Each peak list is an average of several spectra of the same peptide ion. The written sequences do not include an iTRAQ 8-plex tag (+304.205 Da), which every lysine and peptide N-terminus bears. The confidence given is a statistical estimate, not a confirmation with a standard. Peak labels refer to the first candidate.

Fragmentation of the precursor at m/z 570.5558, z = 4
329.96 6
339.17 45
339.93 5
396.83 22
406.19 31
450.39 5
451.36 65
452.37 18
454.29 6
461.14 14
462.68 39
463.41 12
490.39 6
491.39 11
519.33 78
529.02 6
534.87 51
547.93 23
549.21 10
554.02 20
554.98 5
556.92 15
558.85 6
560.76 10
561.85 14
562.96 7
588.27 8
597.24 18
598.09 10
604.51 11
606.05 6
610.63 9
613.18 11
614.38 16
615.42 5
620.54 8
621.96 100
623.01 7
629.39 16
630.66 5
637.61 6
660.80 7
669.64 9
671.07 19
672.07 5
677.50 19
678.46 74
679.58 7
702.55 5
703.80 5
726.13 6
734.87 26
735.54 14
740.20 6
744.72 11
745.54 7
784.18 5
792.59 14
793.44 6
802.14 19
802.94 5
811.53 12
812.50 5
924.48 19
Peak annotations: 339.17 is y3²⁺; 396.83 is y4²⁺; 451.36 is y1; 452.37 is y1+i; 519.33 is b7²⁺; 534.87 is y6²⁺; 554.02 is b8-H2O²⁺; 621.96 is y8²⁺; 671.07 is b10-H2O²⁺; 677.50 is y3; 678.46 is y9²⁺; 734.87 is y10²⁺; 744.72 is b11²⁺; 792.59 is y4; 802.14 is b12²⁺; 811.53 is b5; 812.50 is b5+i; 924.48 is b6
Top candidate: SYANALISSFEDPEK - very high, 99%
PTMs: only the fixed ones | Molecular formula: C88[13C]14H159N23[15N]2O33

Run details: Species of origin: Arabidopsis thaliana. Fragment ions were generated by CID. MS2 resolution: low (0.5 m/z tolerance).